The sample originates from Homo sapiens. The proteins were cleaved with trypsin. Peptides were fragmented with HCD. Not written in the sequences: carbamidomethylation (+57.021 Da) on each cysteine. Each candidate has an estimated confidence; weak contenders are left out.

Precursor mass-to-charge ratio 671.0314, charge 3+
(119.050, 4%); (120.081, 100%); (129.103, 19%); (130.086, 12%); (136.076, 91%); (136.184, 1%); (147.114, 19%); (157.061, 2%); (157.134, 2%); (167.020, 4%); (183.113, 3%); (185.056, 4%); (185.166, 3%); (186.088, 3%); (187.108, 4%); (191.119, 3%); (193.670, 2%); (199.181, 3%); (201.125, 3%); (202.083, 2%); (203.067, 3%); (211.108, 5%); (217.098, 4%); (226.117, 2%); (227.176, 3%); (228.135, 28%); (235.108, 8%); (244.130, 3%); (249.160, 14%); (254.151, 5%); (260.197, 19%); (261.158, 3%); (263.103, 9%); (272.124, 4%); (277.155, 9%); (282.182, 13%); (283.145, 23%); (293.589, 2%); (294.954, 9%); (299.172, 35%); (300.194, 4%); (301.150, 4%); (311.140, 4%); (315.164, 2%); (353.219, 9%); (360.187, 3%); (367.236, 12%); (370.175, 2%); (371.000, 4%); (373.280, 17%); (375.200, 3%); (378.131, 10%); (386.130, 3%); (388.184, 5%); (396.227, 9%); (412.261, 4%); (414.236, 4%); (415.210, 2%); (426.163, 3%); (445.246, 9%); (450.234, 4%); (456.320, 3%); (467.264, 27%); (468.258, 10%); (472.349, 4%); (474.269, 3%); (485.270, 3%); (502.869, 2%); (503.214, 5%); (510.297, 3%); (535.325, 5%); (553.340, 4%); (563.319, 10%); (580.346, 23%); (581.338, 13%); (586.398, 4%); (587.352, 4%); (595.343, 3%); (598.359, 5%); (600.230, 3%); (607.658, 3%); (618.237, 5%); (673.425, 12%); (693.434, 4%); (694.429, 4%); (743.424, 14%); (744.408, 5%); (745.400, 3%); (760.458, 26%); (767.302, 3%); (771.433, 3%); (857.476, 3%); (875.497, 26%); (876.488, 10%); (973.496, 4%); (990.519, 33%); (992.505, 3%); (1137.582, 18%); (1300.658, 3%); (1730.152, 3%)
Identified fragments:
  147.114 y1
  260.197 y2
  373.280 y3
  472.349 y4
  586.398 y5
  673.425 y6
  760.458 y7
  875.497 y8
  990.519 y9
  1137.582 y10
  1300.658 y11
  228.135 b2
  299.172 b3
  412.261 b4
  598.359 b6
  129.103 y1-H2O
  130.086 y1-NH3
  743.424 y7-NH3
  973.496 y9-NH3
  211.108 b2-NH3
  580.346 b6-H2O
  581.338 b6-NH3
  693.434 b7-H2O
  857.476 b8-NH3
  183.113 int(IS-H2O)
  185.056 int(DS-H2O)
  186.088 int(NA)
  187.108 int(SV)
  199.181 int(IL-CO)
  201.125 int(IS)
  202.083 int(SN)
  203.067 int(DS)
  227.176 int(IL)
  235.108 int(FD-CO)
  249.160 int(LY-CO)
  263.103 int(FD)
  277.155 int(LY)
  282.182 int(ISV-H2O)
  283.145 int(YF-CO)
  300.194 int(ISV)
  301.150 int(SNV)
  311.140 int(YF)
  378.131 int(FDD)
  388.184 int(SSNV)
  414.236 int(SNVI)
  120.081 immonium F
  136.076 immonium Y
Matches:
1) LNAISVLYFDDSSNVILK 99%
PTMs: none
Error: +2.5 ppm
Cleavages seen: 15 of 17
Order not shown by the fragments: L1-N2, S5-V6